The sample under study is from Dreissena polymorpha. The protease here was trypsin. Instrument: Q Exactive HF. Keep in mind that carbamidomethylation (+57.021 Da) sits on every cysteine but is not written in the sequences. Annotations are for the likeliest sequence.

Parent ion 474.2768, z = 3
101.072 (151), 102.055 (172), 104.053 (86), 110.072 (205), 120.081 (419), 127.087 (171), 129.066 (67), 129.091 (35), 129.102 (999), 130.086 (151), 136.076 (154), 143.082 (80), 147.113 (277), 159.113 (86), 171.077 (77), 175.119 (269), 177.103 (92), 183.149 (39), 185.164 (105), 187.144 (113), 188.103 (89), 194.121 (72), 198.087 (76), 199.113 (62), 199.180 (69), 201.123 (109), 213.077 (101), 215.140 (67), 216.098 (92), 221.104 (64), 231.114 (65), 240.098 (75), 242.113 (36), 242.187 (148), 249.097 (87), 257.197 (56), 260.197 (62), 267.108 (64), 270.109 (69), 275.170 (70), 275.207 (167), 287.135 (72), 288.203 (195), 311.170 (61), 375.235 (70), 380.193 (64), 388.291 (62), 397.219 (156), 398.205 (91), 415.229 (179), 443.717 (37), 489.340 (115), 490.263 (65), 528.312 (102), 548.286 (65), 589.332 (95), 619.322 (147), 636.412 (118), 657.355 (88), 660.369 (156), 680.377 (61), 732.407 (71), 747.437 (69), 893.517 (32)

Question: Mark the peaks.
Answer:
101.072	Q immonium
102.055	E immonium
120.081	F immonium
129.102	y1-H2O
130.086	y1-NH3
147.113	y1
199.113	b4-H2O++
257.197	y2-H2O
275.207	y2
287.135	ANT internal
388.291	y3
397.219	b4-H2O
398.205	b4-NH3
415.229	b4
489.340	y4
490.263	QFTL internal
528.312	b5
636.412	y5
657.355	b6
747.437	y6-NH3

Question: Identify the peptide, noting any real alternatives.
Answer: KANTLEQFTLKK
Confidence: confident, 99%

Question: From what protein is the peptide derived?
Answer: Major facilitator superfamily (MFS) profile domain-containing protein (DPMN_092020, A0A9D4R0J4), residues 312 to 323.

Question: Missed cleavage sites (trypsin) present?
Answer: Missed after K1 and K11; count 2.